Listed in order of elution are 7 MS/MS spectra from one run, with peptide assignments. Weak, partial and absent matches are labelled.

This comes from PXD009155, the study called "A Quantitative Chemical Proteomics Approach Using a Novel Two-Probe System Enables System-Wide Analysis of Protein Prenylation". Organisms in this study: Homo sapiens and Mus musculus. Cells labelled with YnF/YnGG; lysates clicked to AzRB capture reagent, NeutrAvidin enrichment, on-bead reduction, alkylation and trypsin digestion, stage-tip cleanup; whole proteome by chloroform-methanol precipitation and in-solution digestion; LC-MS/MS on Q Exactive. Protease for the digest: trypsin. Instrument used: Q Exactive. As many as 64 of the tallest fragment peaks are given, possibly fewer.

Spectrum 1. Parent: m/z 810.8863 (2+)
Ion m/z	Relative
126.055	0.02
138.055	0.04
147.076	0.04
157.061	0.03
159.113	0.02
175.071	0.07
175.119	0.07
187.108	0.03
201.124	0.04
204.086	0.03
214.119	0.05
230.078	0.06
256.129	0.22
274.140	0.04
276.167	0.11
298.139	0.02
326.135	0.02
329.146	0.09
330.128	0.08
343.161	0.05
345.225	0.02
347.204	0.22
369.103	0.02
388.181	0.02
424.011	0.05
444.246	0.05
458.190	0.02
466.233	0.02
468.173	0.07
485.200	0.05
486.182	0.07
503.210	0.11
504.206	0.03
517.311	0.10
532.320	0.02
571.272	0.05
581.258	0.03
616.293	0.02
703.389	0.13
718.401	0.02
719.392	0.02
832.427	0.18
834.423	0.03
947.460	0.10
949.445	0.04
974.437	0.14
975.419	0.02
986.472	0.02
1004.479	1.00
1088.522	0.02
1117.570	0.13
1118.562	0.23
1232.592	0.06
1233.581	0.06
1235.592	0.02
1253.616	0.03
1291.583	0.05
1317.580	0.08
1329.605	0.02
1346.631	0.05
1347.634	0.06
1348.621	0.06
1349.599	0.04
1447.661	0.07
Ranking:
  SSVNDIGDDWK[+57.0215]ATR (confidence 75%)
  something unlisted (confidence 25%)
Neutral mass: 1619.758 Da
Peak labels: 175.12 -> y1, 276.17 -> y2, 347.20 -> y3, 532.32 -> y4, 718.40 -> y5, 1118.56 -> y9, 1233.58 -> y10, 1347.63 -> y11, 175.07 -> b2, 274.14 -> b3, 388.18 -> b4, 503.21 -> b5, 616.29 -> b6, 1329.61 -> y11-H2O, 157.06 -> b2-H2O, 256.13 -> b3-H2O, 485.20 -> b5-H2O, 486.18 -> b5-NH3, 147.08 -> a2, 329.15 -> VND internal, 343.16 -> NDI internal

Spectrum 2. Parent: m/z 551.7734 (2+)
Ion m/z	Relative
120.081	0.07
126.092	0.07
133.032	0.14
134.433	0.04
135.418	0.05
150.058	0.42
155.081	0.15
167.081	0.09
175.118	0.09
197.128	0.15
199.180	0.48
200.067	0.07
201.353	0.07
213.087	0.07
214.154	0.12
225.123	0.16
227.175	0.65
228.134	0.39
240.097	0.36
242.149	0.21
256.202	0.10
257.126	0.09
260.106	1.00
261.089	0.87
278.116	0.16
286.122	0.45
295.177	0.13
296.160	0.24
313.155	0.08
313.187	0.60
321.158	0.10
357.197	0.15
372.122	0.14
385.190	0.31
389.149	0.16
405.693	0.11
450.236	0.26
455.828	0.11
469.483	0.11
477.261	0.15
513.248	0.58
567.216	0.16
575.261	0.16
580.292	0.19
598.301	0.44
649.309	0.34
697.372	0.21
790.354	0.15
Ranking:
  QLAPGMVQQM (confidence 99%)
Elemental formula: C46H79N13O14S2
Mass error: +1.1 ppm
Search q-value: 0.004
Neutral mass: 1101.532 Da
Residues the ladder does not order: Q1-L2, P4-M6
Peak labels: 150.06 -> y1, 278.12 -> y2, 790.35 -> y7, 242.15 -> b2, 313.19 -> b3, 598.30 -> b6, 697.37 -> b7, 260.11 -> y2-H2O, 261.09 -> y2-NH3, 389.15 -> y3-NH3, 225.12 -> b2-NH3, 295.18 -> b3-H2O, 296.16 -> b3-NH3, 450.24 -> b5-NH3, 580.29 -> b6-H2O, 214.15 -> a2, 286.12 -> PGM internal, 385.19 -> PGMV internal, 513.25 -> PGMVQ internal

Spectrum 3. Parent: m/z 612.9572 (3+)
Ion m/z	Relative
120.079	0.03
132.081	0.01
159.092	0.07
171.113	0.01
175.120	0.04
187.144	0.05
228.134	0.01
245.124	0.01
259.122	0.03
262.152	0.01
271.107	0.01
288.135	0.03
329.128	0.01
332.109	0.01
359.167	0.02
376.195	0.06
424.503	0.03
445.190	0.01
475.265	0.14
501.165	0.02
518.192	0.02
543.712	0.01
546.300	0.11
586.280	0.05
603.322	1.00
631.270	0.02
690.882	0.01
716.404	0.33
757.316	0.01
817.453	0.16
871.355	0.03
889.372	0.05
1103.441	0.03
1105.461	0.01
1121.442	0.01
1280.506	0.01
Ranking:
  WTN[+0.9840]DLGSNMTIGAVNSR (confidence 95%)
Elemental formula: C76H121N23O28S
Mass error: +1.4 ppm
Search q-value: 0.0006
Protein: Avidin (AVD, P02701)
Neutral mass: 1835.850 Da
Residues the ladder does not order: W1-T2, N3-D4, G6-N8
Peak labels: 175.12 -> y1, 262.15 -> y2, 376.20 -> y3, 475.27 -> y4, 546.30 -> y5, 603.32 -> y6, 716.40 -> y7, 817.45 -> y8, 288.14 -> b2, 518.19 -> b4, 631.27 -> b5, 889.37 -> b8, 245.12 -> y2-NH3, 359.17 -> y3-NH3, 501.17 -> b4-NH3, 757.32 -> b7-H2O, 871.36 -> b8-H2O, 1103.44 -> b10-H2O, 171.11 -> LG internal, 228.13 -> GAV internal, 332.11 -> TN[+0.9840]D internal, 445.19 -> TN[+0.9840]DL internal, 159.09 -> immonium W

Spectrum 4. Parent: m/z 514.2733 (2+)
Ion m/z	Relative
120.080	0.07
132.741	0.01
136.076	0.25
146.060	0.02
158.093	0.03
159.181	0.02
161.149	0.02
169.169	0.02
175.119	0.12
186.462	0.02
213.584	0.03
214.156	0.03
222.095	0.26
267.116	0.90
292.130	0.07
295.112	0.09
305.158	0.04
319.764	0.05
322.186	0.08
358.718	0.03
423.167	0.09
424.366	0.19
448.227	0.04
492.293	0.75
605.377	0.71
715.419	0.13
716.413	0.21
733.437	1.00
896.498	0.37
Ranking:
  MYQIGLFR (confidence 99%)
Elemental formula: C48H74N12O11S
Mass error: -0.0 ppm
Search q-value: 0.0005
Protein: Ovalbumin (SERPINB14, P01012)
Neutral mass: 1026.532 Da
Residues the ladder does not order: G5-L6
Peak labels: 175.12 -> y1, 322.19 -> y2, 492.29 -> y4, 605.38 -> y5, 733.44 -> y6, 896.50 -> y7, 295.11 -> b2, 423.17 -> b3, 158.09 -> y1-NH3, 305.16 -> y2-NH3, 716.41 -> y6-NH3, 267.12 -> a2, 292.13 -> YQ internal, 120.08 -> immonium F, 136.08 -> immonium Y

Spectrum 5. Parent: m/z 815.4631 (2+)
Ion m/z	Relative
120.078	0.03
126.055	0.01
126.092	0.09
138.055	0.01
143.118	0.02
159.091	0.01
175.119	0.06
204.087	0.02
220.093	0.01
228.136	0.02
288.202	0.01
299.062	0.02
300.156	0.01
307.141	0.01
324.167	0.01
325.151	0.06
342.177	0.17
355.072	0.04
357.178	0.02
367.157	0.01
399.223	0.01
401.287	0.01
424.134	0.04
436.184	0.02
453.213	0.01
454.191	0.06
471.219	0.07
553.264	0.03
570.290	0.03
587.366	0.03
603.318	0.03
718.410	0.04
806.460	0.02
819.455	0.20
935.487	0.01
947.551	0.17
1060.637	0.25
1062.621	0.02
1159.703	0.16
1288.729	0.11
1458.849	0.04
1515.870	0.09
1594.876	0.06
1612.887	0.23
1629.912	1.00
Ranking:
  NGK[+42.0106]EVLKTMWLLR (confidence 90%)
Elemental formula: C74H124N20O19S
Mass error: +2.7 ppm
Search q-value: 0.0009
Protein: Avidin (AVD, P02701)
Neutral mass: 1628.912 Da
Residues the ladder does not order: none
Peak labels: 175.12 -> y1, 288.20 -> y2, 401.29 -> y3, 587.37 -> y4, 718.41 -> y5, 819.46 -> y6, 947.55 -> y7, 1060.64 -> y8, 1159.70 -> y9, 1458.85 -> y11, 1515.87 -> y12, 342.18 -> b3, 471.22 -> b4, 570.29 -> b5, 324.17 -> b3-H2O, 325.15 -> b3-NH3, 453.21 -> b4-H2O, 454.19 -> b4-NH3, 553.26 -> b5-NH3, 806.46 -> p-H2O^2+, 1629.91 -> p, 228.14 -> GK[+42.0106] internal, 300.16 -> K[+42.0106]E internal, 357.18 -> GK[+42.0106]E internal, 399.22 -> K[+42.0106]EV internal, 126.09 -> immonium K(ac)-NH3, 143.12 -> immonium K(ac), 159.09 -> immonium W

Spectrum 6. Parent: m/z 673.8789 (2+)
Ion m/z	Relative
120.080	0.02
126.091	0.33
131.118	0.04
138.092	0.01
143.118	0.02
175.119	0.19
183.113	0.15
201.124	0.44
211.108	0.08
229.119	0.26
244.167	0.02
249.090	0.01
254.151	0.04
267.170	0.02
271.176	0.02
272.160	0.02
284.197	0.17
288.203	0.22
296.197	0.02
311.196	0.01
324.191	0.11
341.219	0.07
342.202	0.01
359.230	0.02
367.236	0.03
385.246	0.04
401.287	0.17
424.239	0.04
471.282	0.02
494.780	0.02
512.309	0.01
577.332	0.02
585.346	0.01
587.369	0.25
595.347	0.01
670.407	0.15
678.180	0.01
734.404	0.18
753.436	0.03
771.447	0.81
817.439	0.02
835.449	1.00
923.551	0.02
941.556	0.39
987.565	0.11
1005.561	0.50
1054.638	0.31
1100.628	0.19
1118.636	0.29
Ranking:
  EVLK[+42.0106]TM[+15.9949]WLLR (confidence 90%)
Elemental formula: C62H103N15O16S
Mass error: +0.3 ppm
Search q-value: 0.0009
Protein: Avidin (AVD, P02701)
Neutral mass: 1345.743 Da
Residues the ladder does not order: E1-V2
Peak labels: 175.12 -> y1, 288.20 -> y2, 401.29 -> y3, 587.37 -> y4, 734.40 -> y5, 835.45 -> y6, 1005.56 -> y7, 1118.64 -> y8, 229.12 -> b2, 342.20 -> b3, 512.31 -> b4, 271.18 -> y2-NH3, 670.41 -> y5-CH4SO, 771.45 -> y6-CH4SO, 817.44 -> y6-H2O, 941.56 -> y7-CH4SO, 1054.64 -> y8-CH4SO, 1100.63 -> y8-H2O, 211.11 -> b2-H2O, 324.19 -> b3-H2O, 595.35 -> b5-H2O, 201.12 -> a2, 244.17 -> K[+42.0106]T-CO internal, 249.09 -> TM[+15.9949] internal, 254.15 -> K[+42.0106]T-H2O internal, 272.16 -> K[+42.0106]T internal, 284.20 -> LK[+42.0106] internal, 367.24 -> LK[+42.0106]T-H2O internal, 385.25 -> LK[+42.0106]T internal, 126.09 -> immonium K(ac)-NH3, 143.12 -> immonium K(ac)

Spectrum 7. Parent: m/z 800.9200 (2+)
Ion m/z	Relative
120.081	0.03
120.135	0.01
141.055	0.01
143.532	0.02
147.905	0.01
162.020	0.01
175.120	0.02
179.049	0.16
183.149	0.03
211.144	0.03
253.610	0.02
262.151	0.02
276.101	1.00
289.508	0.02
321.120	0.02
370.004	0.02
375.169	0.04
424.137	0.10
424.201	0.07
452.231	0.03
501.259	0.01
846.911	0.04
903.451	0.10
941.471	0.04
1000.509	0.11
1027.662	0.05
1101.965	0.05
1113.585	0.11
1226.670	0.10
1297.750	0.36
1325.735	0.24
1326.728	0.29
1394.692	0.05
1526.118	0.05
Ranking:
  NRPSLFGMPLIVPC[+57.0215] (confidence 90%)
Elemental formula: C72H117N19O18S2
Mass error: -0.7 ppm
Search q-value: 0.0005
Neutral mass: 1599.825 Da
Residues the ladder does not order: N1-M8
Peak labels: 179.05 -> y1, 276.10 -> y2, 375.17 -> y3, 903.45 -> b8, 452.23 -> b8^2+, 1000.51 -> b9, 1113.59 -> b10, 1226.67 -> b11, 1325.74 -> b12, 1297.75 -> a12, 183.15 -> PL-CO internal, 211.14 -> PL internal, 120.08 -> immonium F, 1326.73 -> b12 isotope